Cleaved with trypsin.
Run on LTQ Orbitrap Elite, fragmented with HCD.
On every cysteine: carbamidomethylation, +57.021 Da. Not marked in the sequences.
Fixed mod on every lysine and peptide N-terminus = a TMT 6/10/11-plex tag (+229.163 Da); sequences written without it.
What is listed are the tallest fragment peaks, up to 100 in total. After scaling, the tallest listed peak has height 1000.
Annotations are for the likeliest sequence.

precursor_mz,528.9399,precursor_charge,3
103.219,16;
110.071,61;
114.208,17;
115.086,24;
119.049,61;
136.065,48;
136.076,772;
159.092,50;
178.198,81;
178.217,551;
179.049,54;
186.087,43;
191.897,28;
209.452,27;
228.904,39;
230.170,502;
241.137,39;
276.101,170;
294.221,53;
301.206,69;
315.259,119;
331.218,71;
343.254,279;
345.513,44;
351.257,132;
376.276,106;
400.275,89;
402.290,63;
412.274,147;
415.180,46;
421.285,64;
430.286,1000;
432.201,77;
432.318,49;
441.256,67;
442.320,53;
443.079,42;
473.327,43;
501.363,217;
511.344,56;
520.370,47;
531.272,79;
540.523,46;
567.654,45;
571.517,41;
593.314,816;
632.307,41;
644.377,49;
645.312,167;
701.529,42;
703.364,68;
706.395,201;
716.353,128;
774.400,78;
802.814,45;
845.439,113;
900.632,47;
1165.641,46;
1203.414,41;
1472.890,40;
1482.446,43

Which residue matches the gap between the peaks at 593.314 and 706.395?
Gap: 113.081 | Match: leucine or isoleucine (L/I) | Residue mass: 113.084

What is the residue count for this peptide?
It has 11 residues.

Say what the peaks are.
179.049,y1
276.101,y2
432.201,y3
531.272,y4
645.312,y5
716.353,y6
331.218,b1
593.314,b3
706.395,b4
415.180,y3-NH3
441.256,int ANVR
136.076,Y immonium
230.170,whole tag

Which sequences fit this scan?
TFDLYANVRPC
Probability: 99%

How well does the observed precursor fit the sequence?
The mass error is +0.6 ppm, as the calculated m/z is 528.9396.